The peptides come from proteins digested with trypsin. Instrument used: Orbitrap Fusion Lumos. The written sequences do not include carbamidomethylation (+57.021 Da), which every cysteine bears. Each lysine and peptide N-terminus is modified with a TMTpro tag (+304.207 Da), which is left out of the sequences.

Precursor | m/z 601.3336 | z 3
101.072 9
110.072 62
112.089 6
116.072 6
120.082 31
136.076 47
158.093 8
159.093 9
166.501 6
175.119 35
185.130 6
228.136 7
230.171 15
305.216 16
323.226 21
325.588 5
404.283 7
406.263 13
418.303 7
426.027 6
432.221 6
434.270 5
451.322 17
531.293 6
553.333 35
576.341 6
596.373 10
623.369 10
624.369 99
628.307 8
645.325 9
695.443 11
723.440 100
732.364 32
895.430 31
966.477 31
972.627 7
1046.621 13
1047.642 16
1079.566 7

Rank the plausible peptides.
TFAVLAYSNVQER
Confidence in the match: 99%

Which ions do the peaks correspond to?
- 175.119: y1 +R
- 432.221: y3 +QE
- 531.293: y4 +V
- 645.325: y5 +N
- 732.364: y6 +S
- 895.430: y7 +Y
- 966.477: y8 +A
- 1079.566: y9 +L
- 406.263: b1 +T
- 553.333: b2 +F
- 624.369: b3 +A
- 723.440: b4 +V
- 158.093: y1-NH3
- 628.307: y5-NH3
- 596.373: a3
- 695.443: a4
- 185.130: int(LA)
- 228.136: int(VQ)
- 101.072: imm. Q
- 112.089: imm. R-NH3
- 120.082: imm. F
- 136.076: imm. Y
- 305.216: intact tag

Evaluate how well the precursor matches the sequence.
The error is +5.3 ppm, given a calculated m/z of 601.3304.

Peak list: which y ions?
y1, y3, y4, y5, y6, y7, y8 and y9.